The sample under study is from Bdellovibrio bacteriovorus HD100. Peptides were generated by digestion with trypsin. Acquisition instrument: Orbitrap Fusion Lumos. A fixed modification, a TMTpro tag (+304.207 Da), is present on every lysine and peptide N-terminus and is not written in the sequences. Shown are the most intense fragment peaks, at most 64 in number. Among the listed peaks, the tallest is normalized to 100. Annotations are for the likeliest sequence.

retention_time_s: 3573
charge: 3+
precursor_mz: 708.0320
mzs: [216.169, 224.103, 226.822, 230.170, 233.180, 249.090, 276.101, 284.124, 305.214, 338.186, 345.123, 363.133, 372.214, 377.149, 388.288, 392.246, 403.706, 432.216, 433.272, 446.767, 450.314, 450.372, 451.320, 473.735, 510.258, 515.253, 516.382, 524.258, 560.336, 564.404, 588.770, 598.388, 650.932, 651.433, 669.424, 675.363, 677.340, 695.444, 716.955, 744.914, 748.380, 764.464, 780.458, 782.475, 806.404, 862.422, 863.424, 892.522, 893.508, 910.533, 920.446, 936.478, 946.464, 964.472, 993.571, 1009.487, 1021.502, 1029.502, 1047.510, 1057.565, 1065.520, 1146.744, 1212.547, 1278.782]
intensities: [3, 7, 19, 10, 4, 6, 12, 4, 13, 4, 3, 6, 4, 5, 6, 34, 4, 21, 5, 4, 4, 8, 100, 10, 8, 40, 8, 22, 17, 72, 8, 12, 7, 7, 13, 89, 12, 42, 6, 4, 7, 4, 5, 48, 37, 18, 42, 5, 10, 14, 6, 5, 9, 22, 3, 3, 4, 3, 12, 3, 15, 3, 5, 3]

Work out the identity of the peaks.
mz,ion
451.320,y1
564.404,y2
695.444,y3
782.475,y4
910.533,y5
1057.565,y6
392.246,b1
560.336,b3
675.363,b4
806.404,b5
863.424,b6
964.472,b7
1065.520,b8
1212.547,b9
764.464,y4-H2O
892.522,y5-H2O
893.508,y5-NH3
446.767,y5-H2O++
993.571,y6-CH4SO
946.464,b7-H2O
1047.510,b8-H2O
936.478,a7
249.090,int. TM(ox)
276.101,int. M(ox)Q
284.124,int. PAD
345.123,int. M(ox)QS-H2O
363.133,int. M(ox)QS
377.149,int. TM(ox)Q
305.214,tag ion

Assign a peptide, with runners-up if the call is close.
1) SPADMGTTM(ox)QSMLK | 0.99

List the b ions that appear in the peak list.
b1, b3, b4, b5, b6, b7, b8 and b9.

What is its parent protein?
Succinate--CoA ligase [ADP-forming] subunit alpha (sucD, Q6MGW0), residues 276 to 289.

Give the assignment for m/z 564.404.
m/z 564.404 is y2: the last 2 residues (LK), charge 1+.